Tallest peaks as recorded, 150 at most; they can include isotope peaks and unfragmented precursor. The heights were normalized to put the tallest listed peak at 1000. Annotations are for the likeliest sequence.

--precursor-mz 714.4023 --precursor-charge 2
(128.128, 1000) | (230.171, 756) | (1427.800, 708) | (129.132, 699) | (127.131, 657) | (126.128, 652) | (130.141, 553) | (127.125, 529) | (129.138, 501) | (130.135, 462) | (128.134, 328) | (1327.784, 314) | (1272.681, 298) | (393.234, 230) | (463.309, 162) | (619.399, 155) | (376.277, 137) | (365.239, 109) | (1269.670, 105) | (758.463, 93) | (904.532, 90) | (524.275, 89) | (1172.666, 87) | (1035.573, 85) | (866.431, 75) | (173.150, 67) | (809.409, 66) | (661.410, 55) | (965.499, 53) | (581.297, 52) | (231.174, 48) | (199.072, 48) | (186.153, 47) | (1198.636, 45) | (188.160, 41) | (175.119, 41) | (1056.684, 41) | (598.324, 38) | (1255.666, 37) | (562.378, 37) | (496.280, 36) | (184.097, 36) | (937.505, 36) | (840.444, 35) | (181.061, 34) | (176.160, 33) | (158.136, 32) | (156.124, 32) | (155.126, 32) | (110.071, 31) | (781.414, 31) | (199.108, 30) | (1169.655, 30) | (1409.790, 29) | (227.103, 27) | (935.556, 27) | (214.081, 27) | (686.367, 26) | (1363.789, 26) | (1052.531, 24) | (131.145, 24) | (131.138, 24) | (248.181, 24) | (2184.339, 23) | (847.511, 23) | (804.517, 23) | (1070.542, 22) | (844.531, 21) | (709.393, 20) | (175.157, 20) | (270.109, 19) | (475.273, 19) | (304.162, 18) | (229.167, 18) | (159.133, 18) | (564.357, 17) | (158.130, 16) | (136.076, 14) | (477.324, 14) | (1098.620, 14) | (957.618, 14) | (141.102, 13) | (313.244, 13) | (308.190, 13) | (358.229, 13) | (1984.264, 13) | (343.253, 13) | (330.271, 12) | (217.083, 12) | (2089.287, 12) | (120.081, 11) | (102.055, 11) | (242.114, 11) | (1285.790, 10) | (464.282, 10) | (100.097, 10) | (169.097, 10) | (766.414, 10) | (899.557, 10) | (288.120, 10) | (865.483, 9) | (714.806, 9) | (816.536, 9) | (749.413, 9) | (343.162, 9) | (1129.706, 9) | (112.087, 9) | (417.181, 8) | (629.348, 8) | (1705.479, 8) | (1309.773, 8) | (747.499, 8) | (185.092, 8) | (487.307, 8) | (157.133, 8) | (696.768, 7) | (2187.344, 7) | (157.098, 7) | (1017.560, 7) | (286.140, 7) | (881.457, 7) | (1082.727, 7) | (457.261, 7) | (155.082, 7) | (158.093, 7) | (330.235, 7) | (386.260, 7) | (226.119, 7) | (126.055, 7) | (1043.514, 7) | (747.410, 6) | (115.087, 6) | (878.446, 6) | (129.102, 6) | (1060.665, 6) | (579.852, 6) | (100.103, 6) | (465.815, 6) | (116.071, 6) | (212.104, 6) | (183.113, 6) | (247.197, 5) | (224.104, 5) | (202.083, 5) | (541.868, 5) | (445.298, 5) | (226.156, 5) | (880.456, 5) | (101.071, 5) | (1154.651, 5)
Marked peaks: 376.277 y1+; 463.309 y2+; 562.378 y3+; 619.399 y4+; 847.511 y5+; 904.532 y6+; 1035.573 y7+; 393.234 b1+; 524.275 b2+; 581.297 b3+; 809.409 b4+; 866.431 b5+; 965.499 b6+; 1052.531 b7+; 445.298 y2-H2O+; 1017.560 y7-H2O+; 365.239 a1+; 496.280 a2+; 781.414 a4+; 937.505 a6+; 1427.800 prec+; 343.162 int(GK[Succinyl]G); 417.181 int(MGK[Succinyl]); 136.076 imm(Y); 230.171 intact tag; 126.128 reporter; 127.125 reporter; 127.131 reporter; 128.128 reporter; 128.134 reporter; 129.132 reporter; 129.138 reporter; 130.135 reporter; 130.141 reporter; 131.138 reporter; 131.145 reporter; 231.174 intact tag 13C
Peptide candidates: {"[TMT6plex]-YMGK[Succinyl]GVSK[TMT6plex]": "90%"}
Modified residues: a TMT 6/10/11-plex tag on the N-terminus, succinylation on K4 and a TMT 6/10/11-plex tag on K8
Theoretical neutral mass: 1426.7896 Da
Protein match: Alpha-enolase (ENO1, P06733)
Residues: 57-64
Neutral mass: 1426.790 Da
Stretches of unproven order: none

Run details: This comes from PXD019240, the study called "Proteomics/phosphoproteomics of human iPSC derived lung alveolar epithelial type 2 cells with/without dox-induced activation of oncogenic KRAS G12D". The sample comes from Homo sapiens. Digestion enzyme: trypsin. Mass spectrometer: Q Exactive HF-X. Fragment peaks have been charge-reduced to 1+ wherever their charge could be determined.